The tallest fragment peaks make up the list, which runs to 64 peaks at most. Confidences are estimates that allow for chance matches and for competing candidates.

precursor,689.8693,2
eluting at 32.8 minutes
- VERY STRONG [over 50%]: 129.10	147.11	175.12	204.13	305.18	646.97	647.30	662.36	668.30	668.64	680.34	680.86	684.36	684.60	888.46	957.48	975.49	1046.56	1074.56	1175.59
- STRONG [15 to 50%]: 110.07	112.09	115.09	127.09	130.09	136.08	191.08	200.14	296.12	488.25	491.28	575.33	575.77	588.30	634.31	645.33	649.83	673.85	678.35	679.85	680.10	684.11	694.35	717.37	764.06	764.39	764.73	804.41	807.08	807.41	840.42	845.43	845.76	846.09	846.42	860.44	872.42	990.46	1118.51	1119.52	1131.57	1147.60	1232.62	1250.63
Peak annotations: immonium R-NH3 = 112.09, y1-H2O+ = 129.10, y1-NH3+ = 130.09, y1+ = 147.11, y2+ = 204.13, y3+ = 305.18, b9++ = 488.25, y5+ = 491.28, b5+ = 575.33, b11++ = 588.30, b6-NH3+ = 645.33, b6+ = 662.36, precursor-H2O++ = 680.86, y7+ = 717.37, y8+ = 804.41, b8+ = 888.46, b9-H2O+ = 957.48, b9+ = 975.49, a10+ = 1046.56, b10+ = 1074.56, b11+ = 1175.59, b12+ = 1232.62
Plausible peptides:
* RSIFASPESVTGK	99%
Matched intensity: 44% | Bond coverage: 7 of 12 | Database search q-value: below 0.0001 | Observed mass: 1377.724 Da

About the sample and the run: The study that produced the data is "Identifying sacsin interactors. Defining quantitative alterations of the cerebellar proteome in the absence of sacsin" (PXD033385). The study's record names Homo sapiens and Mus musculus. The sample: strain: C57BL/6; material: cerebellum; genotype: wild type; extract: whole tissue lysate (8 M urea); method: Orbitrap Exploris 480. Digestion was done with trypsin. Frag. method: HCD.